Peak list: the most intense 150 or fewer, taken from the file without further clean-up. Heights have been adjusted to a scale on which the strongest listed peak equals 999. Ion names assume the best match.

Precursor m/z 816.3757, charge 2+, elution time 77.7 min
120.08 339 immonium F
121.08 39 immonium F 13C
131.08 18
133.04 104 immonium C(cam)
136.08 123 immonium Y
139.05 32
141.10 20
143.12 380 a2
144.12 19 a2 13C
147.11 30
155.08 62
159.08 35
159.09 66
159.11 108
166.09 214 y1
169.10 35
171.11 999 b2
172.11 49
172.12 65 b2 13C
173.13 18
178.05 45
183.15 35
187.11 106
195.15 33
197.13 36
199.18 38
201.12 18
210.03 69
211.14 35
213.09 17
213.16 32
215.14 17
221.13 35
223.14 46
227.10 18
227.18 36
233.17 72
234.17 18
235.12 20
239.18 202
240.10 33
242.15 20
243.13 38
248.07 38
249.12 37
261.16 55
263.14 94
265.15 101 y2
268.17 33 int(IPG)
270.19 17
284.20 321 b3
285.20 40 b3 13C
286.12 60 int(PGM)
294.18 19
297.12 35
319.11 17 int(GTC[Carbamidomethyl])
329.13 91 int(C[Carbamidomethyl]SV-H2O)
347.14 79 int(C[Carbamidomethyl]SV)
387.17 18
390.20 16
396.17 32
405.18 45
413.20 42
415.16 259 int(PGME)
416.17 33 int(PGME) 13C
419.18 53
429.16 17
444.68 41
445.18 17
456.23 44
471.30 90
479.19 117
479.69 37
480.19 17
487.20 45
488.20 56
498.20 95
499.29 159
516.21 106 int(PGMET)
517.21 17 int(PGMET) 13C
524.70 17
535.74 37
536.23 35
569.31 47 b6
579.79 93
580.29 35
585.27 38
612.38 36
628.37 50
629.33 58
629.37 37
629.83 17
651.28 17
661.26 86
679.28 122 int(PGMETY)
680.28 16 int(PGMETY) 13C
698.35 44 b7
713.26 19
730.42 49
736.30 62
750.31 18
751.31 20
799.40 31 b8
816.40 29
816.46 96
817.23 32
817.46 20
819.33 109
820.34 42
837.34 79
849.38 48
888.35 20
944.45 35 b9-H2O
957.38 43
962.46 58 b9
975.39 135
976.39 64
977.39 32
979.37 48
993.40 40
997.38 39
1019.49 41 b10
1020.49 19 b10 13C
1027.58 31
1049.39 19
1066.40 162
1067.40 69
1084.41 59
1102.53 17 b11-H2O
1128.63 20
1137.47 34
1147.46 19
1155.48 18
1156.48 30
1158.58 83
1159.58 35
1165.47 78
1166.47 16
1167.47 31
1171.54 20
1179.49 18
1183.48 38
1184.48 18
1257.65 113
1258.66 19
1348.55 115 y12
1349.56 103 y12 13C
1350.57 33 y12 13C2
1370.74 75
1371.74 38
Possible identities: {"AVIPGMETYGTC[Carbamidomethyl]SVF": 0.99}
PTMs: carbamidomethylation on C12; Chemical formula: C72H110N16O23S2; Calculated mass: 1630.7371 Da; Precursor error: -0.2 ppm; Intensity explained: 43%; Bonds covered: 9 of 14; Source protein: Uncharacterized protein (PLOB_00033580, A0ABN8NZN7); Neutral mass: 1630.737 Da; Residues the ladder does not order: A1-V2, P4-M6, T11-S13

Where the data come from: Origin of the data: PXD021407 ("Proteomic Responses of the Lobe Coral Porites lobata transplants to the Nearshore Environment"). The sample was sourced from Porites lobata. Coral host S9 fraction in 6 M urea, centrifuged to remove zooxanthellae; reduced, alkylated, trypsin-digested; nanoLC C18 (5-35% acetonitrile, 90 min) on Q Exactive, top-20 DDA, triplicate injections, QC every 5th injection. Sample conditions: material: coral fragment; extract: host S9 post-mitochondrial protein fraction, tryptic digest. The protease here was trypsin. Spectra were recorded on Q Exactive using HCD fragmentation.